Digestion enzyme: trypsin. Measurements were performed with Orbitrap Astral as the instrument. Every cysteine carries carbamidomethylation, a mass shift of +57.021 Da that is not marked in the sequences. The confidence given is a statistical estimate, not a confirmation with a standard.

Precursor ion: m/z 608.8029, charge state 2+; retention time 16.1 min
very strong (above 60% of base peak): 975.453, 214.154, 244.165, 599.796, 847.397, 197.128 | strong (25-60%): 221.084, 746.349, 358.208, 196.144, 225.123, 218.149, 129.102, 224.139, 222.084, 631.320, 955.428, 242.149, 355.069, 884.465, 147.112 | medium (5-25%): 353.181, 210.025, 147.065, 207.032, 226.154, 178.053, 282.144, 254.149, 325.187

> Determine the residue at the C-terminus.
K (lysine).

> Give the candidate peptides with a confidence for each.
QLGATDCINPK (prob. 0.99)

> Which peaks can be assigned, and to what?
y9 at 975.453; a2 at 214.154; y2 at 244.165; precursor-H2O++ at 599.796; y7 at 847.397; y6 at 746.349; y3 at 358.208; b2-NH3 at 225.123; y1-H2O at 129.102; b2-H2O at 224.139; y5 at 631.320; b9-H2O at 955.428; b2 at 242.149; y1 at 147.112; b4-NH3 at 353.181; y2-H2O at 226.154; b3-NH3 at 282.144; internal-INP at 325.187

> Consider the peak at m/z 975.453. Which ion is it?
The peak at m/z 975.453 belongs to y9, i.e. the last 9 residues (GATDCINPK), charge 1+.

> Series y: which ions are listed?
y1, y2, y3, y5, y6, y7 and y9.

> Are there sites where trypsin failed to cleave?
None were missed.